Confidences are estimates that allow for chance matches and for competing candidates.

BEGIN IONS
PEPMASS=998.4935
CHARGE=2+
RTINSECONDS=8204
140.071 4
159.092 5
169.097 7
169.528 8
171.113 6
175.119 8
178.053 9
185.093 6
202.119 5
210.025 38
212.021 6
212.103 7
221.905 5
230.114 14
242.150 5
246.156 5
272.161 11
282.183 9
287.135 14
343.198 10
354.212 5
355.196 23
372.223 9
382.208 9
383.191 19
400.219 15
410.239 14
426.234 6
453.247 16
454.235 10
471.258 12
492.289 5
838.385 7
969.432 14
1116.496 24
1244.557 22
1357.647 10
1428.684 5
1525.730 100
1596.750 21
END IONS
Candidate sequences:
- QTGLAPALQFMC[Carbamidomethyl]GEVFAR [0.99]
Mods: carbamidomethylation on C12
Chemical formula: C88H138N24O25S2
Calculated monoisotopic mass: 1994.9706 Da
Precursor mass error: +0.9 ppm
Explained intensity: 74%
Bonds covered: 13 of 17
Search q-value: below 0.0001
Protein match: GTP-binding protein, putative (LtaPh_3630600, A0A640KUE4)
Location: 352-369
Species: Leishmania tarentolae
Precursor neutral mass: 1994.972 Da
Matched peaks:
AP internal: 169.097
GL internal: 171.113
y1: 175.119
a2: 202.119
b2-H2O: 212.103
b2: 230.114
LQ internal: 242.150
y2: 246.156
TGL internal: 272.161
LAP internal: 282.183
b3: 287.135
TGLA internal: 343.198
a4: 372.223
b4-H2O: 382.208
b4-NH3: 383.191
b4: 400.219
PALQ internal: 410.239
b5-H2O: 453.247
b5-NH3: 454.235
b5: 471.258
y4: 492.289
y7: 838.385
y8: 969.432
y9: 1116.496
y10: 1244.557
y11: 1357.647
y12: 1428.684
y13: 1525.730

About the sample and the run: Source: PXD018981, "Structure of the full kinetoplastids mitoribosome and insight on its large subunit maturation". Species in the dataset: Leishmania tarentolae and Trypanosoma cruzi cruzi. For digestion, trypsin was used. The instrument in this experiment was Q Exactive; ions were fragmented by HCD.